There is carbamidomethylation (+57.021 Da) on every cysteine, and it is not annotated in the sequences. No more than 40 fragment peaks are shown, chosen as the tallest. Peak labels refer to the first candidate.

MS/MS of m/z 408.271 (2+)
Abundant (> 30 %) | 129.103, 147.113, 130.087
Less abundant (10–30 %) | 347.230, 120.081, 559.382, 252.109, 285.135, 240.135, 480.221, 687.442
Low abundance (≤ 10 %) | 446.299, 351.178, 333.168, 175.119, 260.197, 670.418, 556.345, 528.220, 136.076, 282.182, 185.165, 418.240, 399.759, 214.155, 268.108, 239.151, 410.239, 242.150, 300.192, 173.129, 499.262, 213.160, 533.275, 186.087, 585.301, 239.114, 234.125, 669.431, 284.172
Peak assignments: y(1) at 147.113, y(2) at 260.197, y(3) at 347.230, y(4) at 446.299, y(5) at 559.382, y(6) at 687.442, b(5) at 556.345, b(6) at 669.431, y(1)-H2O at 129.103, y(1)-NH3 at 130.087, y(6)-NH3 at 670.418, b(2)-H2O at 239.151, b(2)-NH3 at 240.135, p-NH3++ at 399.759, int(IV-CO) at 185.165, int(IV) at 213.160, int(QI-CO) at 214.155, int(QI) at 242.150, int(IVS-H2O) at 282.182, int(IVS) at 300.192
ID: KQIVSIK (99%)
Modified residues: none; Chemical formula: C37H70N10O10; Explained intensity: 68%; Backbone bonds with an ion: 6 of 6; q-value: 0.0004; Neutral mass: 814.527 Da; Order not fixed by the main ion series: none

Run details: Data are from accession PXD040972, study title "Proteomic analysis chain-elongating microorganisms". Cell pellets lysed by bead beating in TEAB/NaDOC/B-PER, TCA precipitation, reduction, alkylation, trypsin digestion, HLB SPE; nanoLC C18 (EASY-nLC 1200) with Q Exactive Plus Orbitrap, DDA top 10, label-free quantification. Proteins were subjected to digestion with trypsin. The fragmentation method was HCD.